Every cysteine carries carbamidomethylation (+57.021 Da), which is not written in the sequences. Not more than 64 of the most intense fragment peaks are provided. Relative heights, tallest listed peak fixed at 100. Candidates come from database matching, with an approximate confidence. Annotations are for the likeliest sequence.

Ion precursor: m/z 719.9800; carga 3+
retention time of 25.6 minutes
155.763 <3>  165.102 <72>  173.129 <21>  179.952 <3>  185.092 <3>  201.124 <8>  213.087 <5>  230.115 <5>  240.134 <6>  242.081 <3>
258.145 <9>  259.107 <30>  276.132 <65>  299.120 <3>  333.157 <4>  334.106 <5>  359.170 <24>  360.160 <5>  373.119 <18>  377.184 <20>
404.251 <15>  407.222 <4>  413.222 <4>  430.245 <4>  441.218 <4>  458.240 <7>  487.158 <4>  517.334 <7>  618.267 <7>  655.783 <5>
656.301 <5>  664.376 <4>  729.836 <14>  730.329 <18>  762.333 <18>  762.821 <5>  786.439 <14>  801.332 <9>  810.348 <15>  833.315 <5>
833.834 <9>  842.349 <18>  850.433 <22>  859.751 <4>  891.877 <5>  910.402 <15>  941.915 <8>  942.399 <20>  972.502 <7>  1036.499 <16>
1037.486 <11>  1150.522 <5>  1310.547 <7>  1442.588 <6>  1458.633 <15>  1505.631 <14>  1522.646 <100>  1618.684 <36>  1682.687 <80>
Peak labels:
404.251	y3 +KEK
517.334	y4 +I
664.376	y5 +M[+15.9949]
850.433	y7 +GE
1036.499	y9 +GE
1150.522	y10 +N
1310.547	y11 +C
655.783	y11^2+
1522.646	y13 +PD
1682.687	y14 +C
941.915	y16^2+ +TV
276.132	b2 +FQ
377.184	b3 +T
258.145	y2-H2O
786.439	y7-CH4SO
972.502	y9-CH4SO
1505.631	y13-NH3
1618.684	y14-CH4SO
833.315	y14-NH3^2+
259.107	b2-NH3
359.170	b3-H2O
360.160	b3-NH3
458.240	b4-H2O
618.267	b5-H2O
173.129	int. TV-CO
185.092	int. PD-CO
201.124	int. TV
213.087	int. PD
230.115	int. QT
334.106	int. GEM[+15.9949]
373.119	int. CPD
487.158	int. PDCN
Leading candidate: FQTVCPDCNGEGEM[+15.9949]IKEK [confident]
PTMs: oxidation on M14; Precursor error: +0.2 ppm; Bonds covered: 11 of 17; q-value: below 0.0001; Source protein: Mitochondrial protein import protein MAS5 (SMACR_00364, A0A8S8ZR98); Position in protein: 188-205; Species: Sordaria macrospora; Order taken from the database: F1-Q2, P6-D7, G10-E11, G12-E13, K16-K18

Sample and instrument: This one is from Sordaria macrospora. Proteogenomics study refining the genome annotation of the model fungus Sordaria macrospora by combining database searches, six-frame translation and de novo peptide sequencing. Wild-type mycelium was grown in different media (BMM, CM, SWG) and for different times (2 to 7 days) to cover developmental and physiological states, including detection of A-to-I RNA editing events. Recorded for this sample: strain: R19027 (wild type); genotype: wild type; genome: PRJNA391581; material: mycelium; time: 7 days; medium: BMM liquid medium; method: trypsin digestion, pH 8. Protein digestion was performed with trypsin.